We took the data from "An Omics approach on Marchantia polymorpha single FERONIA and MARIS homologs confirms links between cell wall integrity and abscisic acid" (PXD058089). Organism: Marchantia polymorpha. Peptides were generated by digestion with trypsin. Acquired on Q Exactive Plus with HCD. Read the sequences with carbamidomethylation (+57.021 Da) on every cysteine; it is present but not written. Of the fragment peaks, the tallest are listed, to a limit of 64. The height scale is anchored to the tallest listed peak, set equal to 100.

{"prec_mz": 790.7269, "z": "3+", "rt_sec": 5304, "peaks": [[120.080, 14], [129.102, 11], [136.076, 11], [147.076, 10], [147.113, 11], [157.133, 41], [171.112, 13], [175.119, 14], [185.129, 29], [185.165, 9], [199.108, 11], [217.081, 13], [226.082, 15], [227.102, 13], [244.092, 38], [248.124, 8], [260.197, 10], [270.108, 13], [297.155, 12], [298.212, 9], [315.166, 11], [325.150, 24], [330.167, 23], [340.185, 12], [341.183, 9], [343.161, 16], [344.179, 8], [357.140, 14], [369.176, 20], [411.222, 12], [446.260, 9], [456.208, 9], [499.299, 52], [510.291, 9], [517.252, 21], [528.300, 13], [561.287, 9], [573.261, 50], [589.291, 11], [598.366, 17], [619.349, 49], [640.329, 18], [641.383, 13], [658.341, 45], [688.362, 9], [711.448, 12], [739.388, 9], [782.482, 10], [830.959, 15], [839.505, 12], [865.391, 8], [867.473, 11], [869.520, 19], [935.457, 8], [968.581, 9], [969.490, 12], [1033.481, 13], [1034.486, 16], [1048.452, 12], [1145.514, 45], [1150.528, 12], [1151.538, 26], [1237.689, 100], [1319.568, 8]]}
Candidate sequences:
- AILTELPELASSPGSDMPN(deam)GEIK 99%
Elemental formula: C102H168N24O38S | Calculated mass: 2369.1672 Da | Error: -3.5 ppm | Bonds covered: 13 of 22 | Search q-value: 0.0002 | Protein: 4-alpha-glucanotransferase (AXG93_1175s1080, A0A176VMC8) | Precursor neutral mass: 2369.159 Da
Fragment annotation: y11 2+ 573.261 | y11 1145.514 | y6 658.341 | a2 157.133 | b2 185.129 | y6-H2O 640.329 | int. ASSP 343.161 | int. PGSD 357.140 | b6 641.383 | b5 528.300 | int. PN(deam)G 270.108 | int. PELA 411.222 | int. ELP 340.185 | y10 1048.452 | y1 147.113 | y1-H2O 129.102 | b8 867.473 | y2 260.197 | b3 298.212 | y4 446.260 | y5 561.287 | b5-H2O 510.291 | y17 2+ 865.391 | y13 1319.568 | int. LTE 344.179